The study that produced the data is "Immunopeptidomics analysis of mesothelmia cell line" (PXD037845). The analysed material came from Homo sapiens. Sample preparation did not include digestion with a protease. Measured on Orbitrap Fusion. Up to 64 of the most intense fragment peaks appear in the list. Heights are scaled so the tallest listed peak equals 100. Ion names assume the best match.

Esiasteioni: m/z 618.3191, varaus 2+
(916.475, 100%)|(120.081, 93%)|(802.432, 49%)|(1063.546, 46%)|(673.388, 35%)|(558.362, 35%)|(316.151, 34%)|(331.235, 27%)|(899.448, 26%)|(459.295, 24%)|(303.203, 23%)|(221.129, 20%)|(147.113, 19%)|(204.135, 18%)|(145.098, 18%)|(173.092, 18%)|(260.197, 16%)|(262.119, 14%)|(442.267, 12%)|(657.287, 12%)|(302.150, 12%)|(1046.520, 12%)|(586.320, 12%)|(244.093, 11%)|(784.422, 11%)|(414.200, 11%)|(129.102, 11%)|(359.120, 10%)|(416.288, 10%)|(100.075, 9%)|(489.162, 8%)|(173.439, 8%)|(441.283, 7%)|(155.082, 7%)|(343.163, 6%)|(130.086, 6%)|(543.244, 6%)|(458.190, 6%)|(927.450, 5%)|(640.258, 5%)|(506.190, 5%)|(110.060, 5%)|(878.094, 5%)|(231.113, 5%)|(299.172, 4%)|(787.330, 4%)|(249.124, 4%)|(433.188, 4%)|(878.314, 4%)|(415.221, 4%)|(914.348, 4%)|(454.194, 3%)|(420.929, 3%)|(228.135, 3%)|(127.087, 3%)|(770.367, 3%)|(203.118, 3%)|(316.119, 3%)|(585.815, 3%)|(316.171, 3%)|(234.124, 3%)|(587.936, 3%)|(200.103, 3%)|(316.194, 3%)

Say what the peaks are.
916.48 [y8]; 120.08 [imm. F]; 802.43 [y7]; 1063.55 [y9]; 673.39 [y6]; 558.36 [y5]; 331.24 [y3]; 899.45 [y8-NH3]; 459.30 [y4]; 221.13 [internal TF-CO]; 147.11 [y1]; 145.10 [a2]; 173.09 [b2]; 260.20 [y2]; 262.12 [internal FN]; 442.27 [y4-NH3]; 302.15 [b3-H2O]; 1046.52 [y9-NH3]; 244.09 [internal NE]; 784.42 [y7-H2O]; 414.20 [internal DVQA]; 129.10 [y1-H2O]; 359.12 [internal NED]; 441.28 [y4-H2O]; 155.08 [b2-H2O]; 343.16 [internal DVQ]; 130.09 [y1-NH3]; 458.19 [internal NEDV]; 506.19 [internal FNED]; 231.11 [internal TF-H2O]; 299.17 [internal VQA]; 249.12 [internal TF]; 228.14 [internal VQ]; 234.12 [internal FN-CO]; 200.10 [internal QA]

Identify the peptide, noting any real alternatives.
  ATFNEDVQALK (confidence 0.99)

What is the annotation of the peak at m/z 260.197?
The peak at m/z 260.197 is the ion y2, which here means the last 2 residues (LK), charge 1+.

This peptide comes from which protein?
Probable ATP-dependent RNA helicase DDX56 (DDX56, Q9NY93), residues 198 to 208.

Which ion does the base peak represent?
Ion y8 is the peak at m/z 916.475: the last 8 residues (NEDVQALK), charge 1+.